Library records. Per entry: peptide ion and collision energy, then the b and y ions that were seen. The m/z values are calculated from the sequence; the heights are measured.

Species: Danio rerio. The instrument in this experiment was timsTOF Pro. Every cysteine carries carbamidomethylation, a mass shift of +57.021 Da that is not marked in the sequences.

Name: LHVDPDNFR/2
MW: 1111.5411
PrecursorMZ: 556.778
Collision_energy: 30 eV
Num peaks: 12
251.15 40 b2
322.19 4 y2
350.22 19 b3
436.23 23 y3
465.25 14 b4
551.26 5 y4
648.31 100 y5
677.33 6 b6
763.34 39 y6
791.37 5 b7
862.41 50 y7
938.44 11 b8

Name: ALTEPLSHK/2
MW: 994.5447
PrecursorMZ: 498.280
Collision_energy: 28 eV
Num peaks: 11
284.17 32 y2
286.18 12 b3
371.20 34 y3
415.22 2 b4
484.29 26 y4
581.34 100 y5
710.38 24 y6
712.39 8 b7
811.43 29 y7
849.45 9 b8
924.51 2 y8

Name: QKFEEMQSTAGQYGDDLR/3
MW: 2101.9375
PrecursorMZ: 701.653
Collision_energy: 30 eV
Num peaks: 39
288.20 4 y2
369.67 22 y6++
397.18 23 b6++
403.23 19 y3
404.23 8 b3
433.70 18 y7++
461.21 21 b7++
462.21 48 y8++
497.73 9 y9++
504.73 18 b8++
518.26 10 y4
548.26 12 y10++
555.25 23 b9++
575.28 31 y5
590.77 12 b10++
591.77 27 y11++
619.28 15 b11++
655.80 16 y12++
662.31 13 b5
683.31 27 b12++
721.32 14 y13++
738.34 100 y6
764.84 21 b13++
793.35 11 b14++
793.35 10 b6
850.37 13 y15++
866.40 5 y7
908.38 21 b16++
921.41 19 b7
923.42 34 y8
964.92 22 b17++
987.95 20 y17++
994.46 34 y9
1008.45 8 b8
1095.51 9 y10
1109.49 11 b9
1180.53 10 b10
1182.54 4 y11
1237.55 11 b11

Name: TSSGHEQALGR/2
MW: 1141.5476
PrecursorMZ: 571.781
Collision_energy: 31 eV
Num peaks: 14
232.14 24 y2
345.22 32 y3
416.26 62 y4
470.20 79 b5
544.32 100 y5
599.24 25 b6
673.36 82 y6
727.30 23 b7
798.34 12 b8
810.42 22 y7
867.44 11 y8
911.42 19 b9
954.48 10 y9
1041.51 20 y10